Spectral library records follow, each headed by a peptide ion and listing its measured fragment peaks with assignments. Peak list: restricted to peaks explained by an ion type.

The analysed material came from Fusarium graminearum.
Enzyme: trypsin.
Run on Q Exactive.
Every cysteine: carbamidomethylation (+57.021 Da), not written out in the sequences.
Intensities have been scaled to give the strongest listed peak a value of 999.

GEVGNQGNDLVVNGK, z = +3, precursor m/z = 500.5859
129.1026 227 y1-H2O
130.0868 90 y1-NH3
147.1134 166 y1
159.0769 604 a2
172.0722 188 internal-GN
186.1236 108 y2-H2O
187.0718 728 b2
201.1243 95 internal-EV-CO
204.1350 569 y2
214.1185 73 internal-VN
229.1188 97 internal-EV
243.1095 79 internal-NQ
271.1402 131 internal-VGN
286.1403 128 b3
287.0996 79 internal-GND
301.1513 325 y3-NH3
318.1779 887 y3
343.1602 90 b4
400.2219 202 y4-NH3
415.1578 88 internal-QGND
417.2465 999 y4
516.3158 976 y5
568.2386 93 b6-NH3
629.3997 229 y6
744.4269 145 y7
871.3535 110 b9
915.5001 80 y9
Est. probability: 0.99

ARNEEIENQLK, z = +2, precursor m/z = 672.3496
101.0717 316 immonium Q
102.0557 135 immonium E
129.1028 696 y1-H2O
130.0867 496 y1-NH3
147.1131 740 y1
211.1196 151 b2-NH3
226.0823 238 internal-NE-H2O
242.1868 106 y2-H2O
243.1102 217 internal-NQ
244.0937 135 internal-NE
260.1977 499 y2
370.2456 109 y3-H2O
371.2308 116 y3-NH3
471.2305 156 b4
478.7271 258 b8²⁺
502.2985 213 y4
542.7560 331 b9²⁺
600.2745 690 b5
631.3439 151 y5
663.3439 107 prec-H2O²⁺
663.8387 379 prec-NH3²⁺
713.3602 604 b6
814.4117 170 a7
842.4024 999 b7
956.4460 728 b8
1056.5072 382 a9
1067.4740 122 b9-NH3
1084.5062 923 b9
1169.5978 327 a10
1197.5988 334 b10
Est. probability: 0.99

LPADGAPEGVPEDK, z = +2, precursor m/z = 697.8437
129.1028 61 y1-H2O
130.0867 55 y1-NH3
141.1024 111 internal-PA-CO
147.1133 98 y1
169.0976 173 internal-PA
183.1499 163 a2
211.1452 131 b2
227.1030 54 internal-PE
262.1405 243 y2
282.1816 74 b3
284.1248 329 internal-PAD
341.1469 107 internal-PADG
342.1277 103 internal-PED
373.1722 52 y3-H2O
383.1920 88 internal-PEGV
397.2082 85 b4
412.1831 254 internal-PADGA
488.2365 999 y4
497.2735 124 a6
525.2668 105 b6
641.3027 230 y13²⁺
644.3249 76 y6
870.4224 563 y8
907.4495 53 b10
941.4575 59 y9
998.4897 94 y10
1113.5129 170 y11
1184.5463 167 y12
Est. probability: 0.99